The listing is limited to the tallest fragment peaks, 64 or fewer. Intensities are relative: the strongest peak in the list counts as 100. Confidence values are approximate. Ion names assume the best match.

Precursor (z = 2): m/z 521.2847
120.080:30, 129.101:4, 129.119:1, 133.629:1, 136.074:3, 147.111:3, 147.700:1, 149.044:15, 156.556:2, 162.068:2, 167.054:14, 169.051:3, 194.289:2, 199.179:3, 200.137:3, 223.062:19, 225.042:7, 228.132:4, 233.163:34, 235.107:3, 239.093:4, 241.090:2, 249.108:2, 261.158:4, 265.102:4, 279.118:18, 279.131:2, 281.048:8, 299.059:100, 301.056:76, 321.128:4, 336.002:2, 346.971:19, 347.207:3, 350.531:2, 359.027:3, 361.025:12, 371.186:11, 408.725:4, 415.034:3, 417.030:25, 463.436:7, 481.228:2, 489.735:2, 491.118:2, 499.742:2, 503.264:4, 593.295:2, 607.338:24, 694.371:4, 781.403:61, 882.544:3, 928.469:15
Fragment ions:
- y1 +K, 147.111
- y5, 607.338
- y6 +S, 694.371
- y7 +S, 781.403
- y8 +F, 928.469
- b2 +IF, 261.158
- y1-H2O, 129.101
- a2, 233.163
- Imm-F, 120.080
- Imm-Y, 136.074
Proposed peptide: IFSSPSYLK (99%)
Mods: none
Molecular formula: C50H76N10O14
Theoretical neutral mass: 1040.5542 Da
Precursor error: +0.6 ppm
Matched intensity: 31%
Backbone bonds with an ion: 5 of 8
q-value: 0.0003
Neutral mass: 1040.555 Da

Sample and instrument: Sample from Arabidopsis thaliana. Co-immunoprecipitation with anti-YFP beads coupled to shotgun proteomics was used to identify proteins bound to the plastid protein MKIP1 in Arabidopsis lines expressing MKIP1-YFP, with untransformed wild-type (Col-0) plants as controls. Three independent experiments with multiple replicate plants were analysed separately. The sample: strain: Col-0; extract: anti-YFP co-immunoprecipitate. The proteins had been digested by trypsin. The peptides were measured on Q Exactive. The peak lists were processed by MaxQuant, which moves fragments of known charge to their 1+ m/z.